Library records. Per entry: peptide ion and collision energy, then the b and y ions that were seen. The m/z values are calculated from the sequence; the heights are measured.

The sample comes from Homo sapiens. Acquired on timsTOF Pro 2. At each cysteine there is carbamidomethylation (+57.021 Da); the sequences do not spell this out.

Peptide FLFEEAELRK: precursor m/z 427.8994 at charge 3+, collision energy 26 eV
Masse 261.160, Int. 46 (b2+)
Masse 408.228, Int. 28 (b3+)
Masse 416.298, Int. 35 (y3+)
Masse 437.735, Int. 54 (y7++)
Masse 511.269, Int. 93 (y8++)
Masse 537.271, Int. 48 (b4+)
Masse 545.341, Int. 52 (y4+)
Masse 567.811, Int. 66 (y9++)
Masse 616.378, Int. 84 (y5+)
Masse 745.420, Int. 39 (y6+)
Masse 874.463, Int. 100 (y7+)
Masse 1021.531, Int. 29 (y8+)

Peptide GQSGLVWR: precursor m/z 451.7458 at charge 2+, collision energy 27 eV
Masse 273.119, Int. 19 (b3+)
Masse 361.198, Int. 31 (y2+)
Masse 460.267, Int. 15 (y3+)
Masse 573.351, Int. 54 (y4+)
Masse 630.372, Int. 48 (y5+)
Masse 717.404, Int. 100 (y6+)

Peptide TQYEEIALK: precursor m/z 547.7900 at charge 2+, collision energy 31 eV
Masse 230.114, Int. 23 (b2+)
Masse 260.197, Int. 22 (y2+)
Masse 331.234, Int. 18 (y3+)
Masse 444.318, Int. 24 (y4+)
Masse 522.219, Int. 18 (b4+)
Masse 573.361, Int. 35 (y5+)
Masse 702.403, Int. 12 (y6+)
Masse 764.346, Int. 24 (b6+)
Masse 835.383, Int. 15 (b7+)
Masse 865.467, Int. 100 (y7+)
Masse 993.525, Int. 33 (y8+)

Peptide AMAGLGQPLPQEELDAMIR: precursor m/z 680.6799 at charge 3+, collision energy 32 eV
Masse 490.281, Int. 100 (y4+)
Masse 601.298, Int. 71 (y10++)
Masse 605.308, Int. 74 (y5+)
Masse 629.308, Int. 26 (b7+)
Masse 718.392, Int. 86 (y6+)
Masse 726.360, Int. 74 (b8+)
Masse 770.395, Int. 72 (y13++)
Masse 839.444, Int. 43 (b9+)
Masse 847.434, Int. 55 (y7+)
Masse 855.448, Int. 83 (y15++)
Masse 919.477, Int. 47 (y17++)
Masse 976.477, Int. 33 (y8+)
Masse 1104.535, Int. 65 (y9+)
Masse 1201.588, Int. 41 (y10+)

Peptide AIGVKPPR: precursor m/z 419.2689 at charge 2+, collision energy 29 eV
Masse 242.150, Int. 34 (b3+)
Masse 272.172, Int. 28 (y2+)
Masse 369.224, Int. 35 (y3+)
Masse 497.319, Int. 55 (y4+)
Masse 596.388, Int. 15 (y5+)
Masse 653.409, Int. 100 (y6+)
Masse 766.493, Int. 33 (y7+)

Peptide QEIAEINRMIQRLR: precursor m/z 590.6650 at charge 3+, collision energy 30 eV
Masse 288.203, Int. 35 (y2+)
Masse 371.193, Int. 33 (b3+)
Masse 442.230, Int. 40 (b4+)
Masse 444.304, Int. 40 (y3+)
Masse 543.819, Int. 64 (y8++)
Masse 572.363, Int. 5 (y4+)
Masse 600.361, Int. 48 (y9++)
Masse 664.883, Int. 32 (y10++)
Masse 700.401, Int. 65 (y11++)
Masse 756.943, Int. 100 (y12++)
Masse 798.438, Int. 63 (b13++)
Masse 821.464, Int. 46 (y13++)

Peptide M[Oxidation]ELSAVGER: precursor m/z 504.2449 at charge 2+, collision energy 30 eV
Masse 277.085, Int. 25 (b2+)
Masse 390.169, Int. 21 (b3+)
Masse 477.201, Int. 27 (b4+)
Masse 531.289, Int. 33 (y5+)
Masse 618.321, Int. 100 (y6+)
Masse 731.405, Int. 25 (y7+)
Masse 860.447, Int. 5 (y8+)

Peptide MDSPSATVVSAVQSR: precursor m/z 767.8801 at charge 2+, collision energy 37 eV
Masse 262.151, Int. 51 (y2+)
Masse 390.210, Int. 74 (y3+)
Masse 431.159, Int. 65 (b4+)
Masse 518.192, Int. 66 (b5+)
Masse 560.315, Int. 28 (y5+)
Masse 589.229, Int. 100 (b6+)
Masse 647.347, Int. 80 (y6+)
Masse 690.276, Int. 75 (b7+)
Masse 746.416, Int. 82 (y7+)
Masse 845.484, Int. 50 (y8+)
Masse 888.413, Int. 56 (b9+)
Masse 946.532, Int. 82 (y9+)
Masse 1017.569, Int. 72 (y10+)
Masse 1201.654, Int. 56 (y12+)
Masse 1273.609, Int. 59 (b13+)
Masse 1288.686, Int. 27 (y13+)